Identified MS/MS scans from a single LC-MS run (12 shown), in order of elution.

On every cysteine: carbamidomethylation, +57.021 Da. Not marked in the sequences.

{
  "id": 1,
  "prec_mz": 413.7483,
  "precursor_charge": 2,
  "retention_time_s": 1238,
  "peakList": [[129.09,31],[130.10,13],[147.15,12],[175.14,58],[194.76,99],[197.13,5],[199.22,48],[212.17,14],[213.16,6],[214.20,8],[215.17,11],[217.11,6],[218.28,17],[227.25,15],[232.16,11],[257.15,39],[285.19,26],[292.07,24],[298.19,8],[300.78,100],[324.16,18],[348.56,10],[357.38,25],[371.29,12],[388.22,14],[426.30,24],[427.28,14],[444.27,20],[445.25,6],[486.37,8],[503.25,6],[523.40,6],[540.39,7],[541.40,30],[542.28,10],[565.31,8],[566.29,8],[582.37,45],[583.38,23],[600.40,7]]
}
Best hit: ILPDGRR (very strong, 98%)
Elemental formula: C35H63N13O10
Organism: Mycolicibacterium smegmatis
Residues whose order the peaks leave open: G5-R6
Peak assignments:
175.14,y1
199.22,a2
227.25,b2
300.78,y5^2+
324.16,b3
357.38,y6^2+
371.29,y3-NH3
388.22,y3
486.37,y4-NH3
503.25,y4
600.40,y5

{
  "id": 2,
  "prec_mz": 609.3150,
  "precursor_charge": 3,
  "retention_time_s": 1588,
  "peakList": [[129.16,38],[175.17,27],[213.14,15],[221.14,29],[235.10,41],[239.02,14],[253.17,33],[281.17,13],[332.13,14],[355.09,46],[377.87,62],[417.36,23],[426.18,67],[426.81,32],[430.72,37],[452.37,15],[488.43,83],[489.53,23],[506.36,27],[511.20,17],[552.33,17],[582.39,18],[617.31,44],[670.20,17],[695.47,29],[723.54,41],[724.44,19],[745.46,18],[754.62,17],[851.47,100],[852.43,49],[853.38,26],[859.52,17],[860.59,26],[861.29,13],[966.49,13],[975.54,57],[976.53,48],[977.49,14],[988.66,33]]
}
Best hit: REPGAVLHDPHEIAER (very strong, 99%)
Elemental formula: C78H124N26O25
Organism: Mycolicibacterium smegmatis
Residues whose order the peaks leave open: R1-A5, V6-L7, I13-E15
Peak assignments:
129.16,a1
175.17,y1
355.09,a3
377.87,y6^2+
426.18,y7^2+
430.72,b8^2+
488.43,y4 or b9^2+
511.20,b5
552.33,y9^2+
582.39,a6
617.31,y5
670.20,b12^2+
695.47,a7
723.54,b7
724.44,b7 13C
754.62,y6
851.47,y7
852.43,y7 13C
860.59,b8
966.49,y8
975.54,b9

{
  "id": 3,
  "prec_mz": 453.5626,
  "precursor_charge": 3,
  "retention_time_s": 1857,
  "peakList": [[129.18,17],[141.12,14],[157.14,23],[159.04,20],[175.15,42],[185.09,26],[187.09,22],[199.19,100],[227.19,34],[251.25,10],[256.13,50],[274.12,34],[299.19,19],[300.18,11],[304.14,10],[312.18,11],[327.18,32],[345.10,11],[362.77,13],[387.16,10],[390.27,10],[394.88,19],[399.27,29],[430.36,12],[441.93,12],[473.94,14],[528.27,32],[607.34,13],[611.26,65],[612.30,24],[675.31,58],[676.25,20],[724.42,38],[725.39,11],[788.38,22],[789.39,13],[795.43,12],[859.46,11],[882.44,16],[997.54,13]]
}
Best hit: LLADSAIM[Oxidation]ESHR (very strong, 99%)
Elemental formula: C56H95N17O20S
Organism: Mycolicibacterium smegmatis
Residues whose order the peaks leave open: A3-D4
Peak assignments:
157.14,y1-H2O
175.15,y1
199.19,a2
227.19,b2
312.18,y2
394.88,y6^2+
399.27,y3
430.36,y7^2+
473.94,y8^2+
528.27,y4
675.31,y5
676.25,y5 13C
788.38,y6
789.39,y6 13C
859.46,y7

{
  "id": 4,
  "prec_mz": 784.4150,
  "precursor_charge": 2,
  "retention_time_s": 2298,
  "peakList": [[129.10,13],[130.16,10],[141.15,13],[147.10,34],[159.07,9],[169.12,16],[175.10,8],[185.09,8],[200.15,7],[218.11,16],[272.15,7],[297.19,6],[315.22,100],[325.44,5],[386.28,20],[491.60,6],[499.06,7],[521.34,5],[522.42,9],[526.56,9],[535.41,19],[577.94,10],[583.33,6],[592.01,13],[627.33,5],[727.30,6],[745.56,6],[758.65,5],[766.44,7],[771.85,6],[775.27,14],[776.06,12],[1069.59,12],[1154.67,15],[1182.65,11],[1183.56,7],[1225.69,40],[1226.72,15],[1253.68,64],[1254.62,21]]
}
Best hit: WPIRGESENLAPAK (strong, 90%)
Elemental formula: C70H110N20O21
Organism: Mycolicibacterium smegmatis
Residues whose order the peaks leave open: W1-N9
Peak assignments:
129.10,y1-H2O
147.10,y1
200.15,y2-H2O
218.11,y2
297.19,y3-H2O
315.22,y3
386.28,y4
535.41,b4-H2O or b9^2+
592.01,b10^2+
627.33,b11^2+
775.27,parent-H2O^2+
1069.59,b9
1154.67,a10 or y11-NH3
1182.65,b10
1183.56,b10 13C
1225.69,a11
1253.68,b11
1254.62,b11 13C

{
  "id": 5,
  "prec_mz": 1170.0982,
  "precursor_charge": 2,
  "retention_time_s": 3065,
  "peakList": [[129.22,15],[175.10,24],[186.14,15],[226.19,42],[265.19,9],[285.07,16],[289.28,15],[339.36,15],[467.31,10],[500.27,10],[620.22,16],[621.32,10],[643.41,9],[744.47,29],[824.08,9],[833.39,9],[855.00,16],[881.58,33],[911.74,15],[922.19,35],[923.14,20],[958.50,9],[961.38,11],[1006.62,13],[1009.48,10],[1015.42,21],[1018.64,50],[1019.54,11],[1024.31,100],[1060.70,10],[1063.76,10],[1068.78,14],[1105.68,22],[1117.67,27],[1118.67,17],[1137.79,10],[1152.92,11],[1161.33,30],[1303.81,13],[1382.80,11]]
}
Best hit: EYPQLGANYSVVHHTQLLNR (very strong, 99%)
Elemental formula: C104H159N31O31
Organism: Mycolicibacterium smegmatis
Residues whose order the peaks leave open: E1-Y2, P3-Q4, G6-Y9, S10-V11, Q16-L18
Peak assignments:
175.10,y1
265.19,a2
289.28,y2
500.27,b4-H2O
643.41,y5
744.47,y6
855.00,y15^2+
881.58,y7
911.74,y16^2+
1018.64,y8
1024.31,y18^2+
1105.68,y19^2+ or b10-H2O
1117.67,y9
1118.67,y9 13C
1161.33,parent-H2O^2+
1303.81,y11

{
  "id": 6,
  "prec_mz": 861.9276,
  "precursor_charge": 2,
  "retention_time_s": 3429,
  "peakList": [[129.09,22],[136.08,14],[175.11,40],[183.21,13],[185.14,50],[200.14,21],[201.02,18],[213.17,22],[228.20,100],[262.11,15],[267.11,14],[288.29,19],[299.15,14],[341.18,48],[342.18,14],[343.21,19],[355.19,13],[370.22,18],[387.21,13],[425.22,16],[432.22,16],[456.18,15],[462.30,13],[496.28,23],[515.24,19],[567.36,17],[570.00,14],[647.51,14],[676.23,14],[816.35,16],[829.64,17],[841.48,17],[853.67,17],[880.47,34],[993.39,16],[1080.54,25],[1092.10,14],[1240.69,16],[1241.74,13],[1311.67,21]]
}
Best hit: INIAACSLGGAQAAYDK (very strong, 99%)
Elemental formula: C73H119N21O25S
Organism: Mycolicibacterium smegmatis
Residues whose order the peaks leave open: I1-N2, S7-L8, G9-Q12, D16-K17
Peak assignments:
129.09,y1-H2O
136.08,Y immonium
200.14,a2
228.20,b2
262.11,y2
341.18,b3
425.22,y3
496.28,y4
567.36,y5
647.51,y13-H2O^2+
880.47,y9
1080.54,y11
1240.69,y12
1241.74,y12 13C
1311.67,y13

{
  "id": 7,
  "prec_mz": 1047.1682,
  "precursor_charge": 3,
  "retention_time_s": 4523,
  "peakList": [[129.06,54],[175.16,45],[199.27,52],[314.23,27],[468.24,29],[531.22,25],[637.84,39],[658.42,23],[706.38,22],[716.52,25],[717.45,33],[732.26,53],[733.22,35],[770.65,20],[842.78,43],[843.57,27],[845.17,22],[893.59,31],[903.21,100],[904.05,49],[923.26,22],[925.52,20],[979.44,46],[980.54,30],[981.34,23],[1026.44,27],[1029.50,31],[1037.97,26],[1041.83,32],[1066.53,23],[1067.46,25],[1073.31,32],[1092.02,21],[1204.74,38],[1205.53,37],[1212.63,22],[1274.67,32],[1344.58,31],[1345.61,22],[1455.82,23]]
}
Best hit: RFPTDDPEDTEALLAGHHAYADAMVAVAR (strong, 90%)
Elemental formula: C136H207N39O45S
Residues whose order the peaks leave open: R1-D6, P7-E8, T10-L14, A15-G16, H18-A19, A21-D22, A23-A28
Peak assignments:
129.06,a1
175.16,y1
637.84,y12^2+
706.38,y13^2+
717.45,y7
732.26,b6
770.65,y15^2+
903.21,y9
904.05,y9 13C
1037.97,b19^2+
1066.53,y10
1073.31,b9
1092.02,y21^2+
1204.74,y23^2+
1274.67,y12

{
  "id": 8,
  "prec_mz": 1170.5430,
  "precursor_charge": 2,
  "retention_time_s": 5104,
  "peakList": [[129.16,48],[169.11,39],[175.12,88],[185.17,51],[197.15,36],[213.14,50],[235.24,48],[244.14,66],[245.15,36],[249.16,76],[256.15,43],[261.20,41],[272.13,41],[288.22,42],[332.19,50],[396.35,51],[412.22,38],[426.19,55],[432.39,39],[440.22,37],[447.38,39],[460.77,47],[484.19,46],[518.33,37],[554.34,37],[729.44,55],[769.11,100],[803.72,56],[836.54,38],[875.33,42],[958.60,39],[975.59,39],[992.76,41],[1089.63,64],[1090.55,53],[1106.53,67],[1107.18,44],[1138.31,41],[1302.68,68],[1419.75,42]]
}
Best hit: TM[Oxidation]M[Oxidation]PVPDPHPDVFDTGWPLR (strong, 90%)
Elemental formula: C105H154N26O31S2
Residues whose order the peaks leave open: T1-M2, M3-D7, P8-H9, P10-D14, T15-P18
Peak assignments:
175.12,y1
249.16,b2
288.22,y2
729.44,y6
769.11,y13^2+
1302.68,y11

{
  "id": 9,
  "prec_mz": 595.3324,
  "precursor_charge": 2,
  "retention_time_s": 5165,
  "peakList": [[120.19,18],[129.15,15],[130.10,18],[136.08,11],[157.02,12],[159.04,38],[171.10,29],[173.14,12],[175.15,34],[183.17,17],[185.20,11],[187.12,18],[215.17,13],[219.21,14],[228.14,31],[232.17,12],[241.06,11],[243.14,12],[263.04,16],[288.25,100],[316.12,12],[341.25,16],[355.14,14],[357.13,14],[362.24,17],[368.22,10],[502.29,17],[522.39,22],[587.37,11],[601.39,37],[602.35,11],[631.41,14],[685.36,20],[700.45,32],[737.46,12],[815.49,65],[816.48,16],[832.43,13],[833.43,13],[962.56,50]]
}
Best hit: GAVFDVVVDIR (very strong, 99%)
Elemental formula: C54H88N14O16
Organism: Mycolicibacterium smegmatis
Residues whose order the peaks leave open: G1-A2, V8-D9
Peak assignments:
120.19,F immonium
129.15,b2
175.15,y1
228.14,b3
288.25,y2
357.13,b4-H2O
502.29,y4
601.39,y5
602.35,y5 13C
700.45,y6
815.49,y7
816.48,y7 13C
962.56,y8

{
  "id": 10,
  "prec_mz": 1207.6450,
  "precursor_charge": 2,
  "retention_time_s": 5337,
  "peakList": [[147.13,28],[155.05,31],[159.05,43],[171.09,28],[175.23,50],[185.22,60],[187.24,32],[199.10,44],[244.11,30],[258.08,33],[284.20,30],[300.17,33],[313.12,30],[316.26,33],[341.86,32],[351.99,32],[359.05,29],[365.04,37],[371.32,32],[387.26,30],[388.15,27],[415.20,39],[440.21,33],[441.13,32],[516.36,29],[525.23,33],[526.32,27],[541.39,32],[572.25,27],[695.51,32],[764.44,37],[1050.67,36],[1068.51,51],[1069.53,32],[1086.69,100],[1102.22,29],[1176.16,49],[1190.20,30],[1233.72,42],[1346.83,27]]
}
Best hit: IVTTVDNTSHIFPINFVVQNR (strong, 90%)
Elemental formula: C109H172N30O32
Organism: Mycolicibacterium smegmatis
Residues whose order the peaks leave open: I1-T4, V5-H10, P13-V17, V18-N20
Peak assignments:
175.23,y1
185.22,a2
387.26,a4
415.20,b4
516.36,y4
1068.51,b10
1069.53,b10 13C
1086.69,y9
1233.72,y10
1346.83,y11

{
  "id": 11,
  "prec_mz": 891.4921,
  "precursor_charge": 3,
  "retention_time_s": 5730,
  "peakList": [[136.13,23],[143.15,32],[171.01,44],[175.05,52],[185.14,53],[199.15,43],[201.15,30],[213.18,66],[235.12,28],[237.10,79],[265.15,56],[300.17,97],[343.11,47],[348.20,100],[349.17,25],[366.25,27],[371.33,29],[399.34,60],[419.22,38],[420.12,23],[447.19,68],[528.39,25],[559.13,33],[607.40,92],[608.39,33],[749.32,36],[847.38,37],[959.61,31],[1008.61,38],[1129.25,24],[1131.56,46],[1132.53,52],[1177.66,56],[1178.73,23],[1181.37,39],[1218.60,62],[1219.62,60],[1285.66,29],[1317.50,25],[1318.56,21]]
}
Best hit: VLVVTGDRDSLQLVSDQVTVLYPR (strong, 90%)
Elemental formula: C118H198N32O38
Organism: Mycolicibacterium smegmatis
Residues whose order the peaks leave open: V1-L2, T5-V14, S15-Q17, V18-P23
Peak assignments:
136.13,Y immonium
175.05,y1
185.14,a2
213.18,b2
847.38,y7
1131.56,y20^2+
1177.66,y10
1178.73,y10 13C
1181.37,y21^2+

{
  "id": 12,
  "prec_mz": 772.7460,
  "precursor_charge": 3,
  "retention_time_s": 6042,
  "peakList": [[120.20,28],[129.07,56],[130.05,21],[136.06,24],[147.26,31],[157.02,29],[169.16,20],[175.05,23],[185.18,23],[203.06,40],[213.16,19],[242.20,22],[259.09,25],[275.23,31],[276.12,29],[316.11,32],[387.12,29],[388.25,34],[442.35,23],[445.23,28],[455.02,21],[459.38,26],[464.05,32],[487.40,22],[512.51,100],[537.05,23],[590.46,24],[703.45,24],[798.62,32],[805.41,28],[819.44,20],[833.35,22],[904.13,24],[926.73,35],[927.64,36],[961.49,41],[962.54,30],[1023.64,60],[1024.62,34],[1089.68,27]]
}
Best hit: FQNAESAGIVEFPPAGTLVGIAK (strong, 90%)
Elemental formula: C106H166N26O32
Organism: Mycolicibacterium smegmatis
Residues whose order the peaks leave open: F1-G8, I9-F12, P14-L18, G20-A22
Peak assignments:
120.20,F immonium
129.07,y1-H2O
147.26,y1
259.09,b2-NH3
388.25,y4
464.05,y10^2+
487.40,y5
512.51,y11^2+
805.41,b8
926.73,y10
1023.64,y11
1024.62,y11 13C

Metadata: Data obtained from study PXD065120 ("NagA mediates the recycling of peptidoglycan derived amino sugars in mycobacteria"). The biological source of the sample is Mycolicibacterium smegmatis. Sample conditions: material: whole cells; medium: Middlebrook 7H9; time: mid-exponential phase (OD600 0.8); genotype: wild type. Protease used: trypsin. MS/MS acquired on Orbitrap Fusion. The fragment scans are low resolution (about ±0.5 m/z).